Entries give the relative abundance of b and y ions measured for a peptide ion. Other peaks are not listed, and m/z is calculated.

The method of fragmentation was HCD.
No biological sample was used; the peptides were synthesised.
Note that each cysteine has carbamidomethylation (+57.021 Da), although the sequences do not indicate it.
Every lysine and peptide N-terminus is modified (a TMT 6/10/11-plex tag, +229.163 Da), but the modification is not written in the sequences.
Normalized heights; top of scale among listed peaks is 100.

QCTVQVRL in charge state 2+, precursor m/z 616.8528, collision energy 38
[132.102,8] "y1+", [288.203,17] "y2+"
[358.229,50] "b1+", [387.271,8] "y3+"
[515.330,8] "y4+", [518.259,25] "b2+"
[551.305,58] "b7++", [614.398,8] "y5+"
[619.307,58] "b3+", [715.446,17] "y6+"
[718.376,75] "b4+", [846.434,100] "b5+"
[875.477,50] "y7+", [945.503,25] "b6+"

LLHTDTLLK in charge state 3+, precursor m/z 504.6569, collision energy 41
[297.202,29] "b3++", [343.254,49] "b1+"
[347.726,15] "b4++", [376.276,60] "y1+"
[405.240,41] "b5++", [455.763,7] "b6++"
[456.338,100] "b2+", [489.360,65] "y2+"
[593.397,15] "b3+", [602.444,17] "y3+"
[703.492,11] "y4+", [809.472,4] "b5+"
[818.518,5] "y5+", [919.566,2] "y6+"

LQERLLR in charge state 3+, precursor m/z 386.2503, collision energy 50
[175.119,100] "y1+", [279.198,2] "y4++"
[288.203,29] "y2+", [343.254,48] "b1+"
[378.732,3] "b4++", [401.287,18] "y3+"
[471.313,15] "b2+", [600.355,7] "b3+"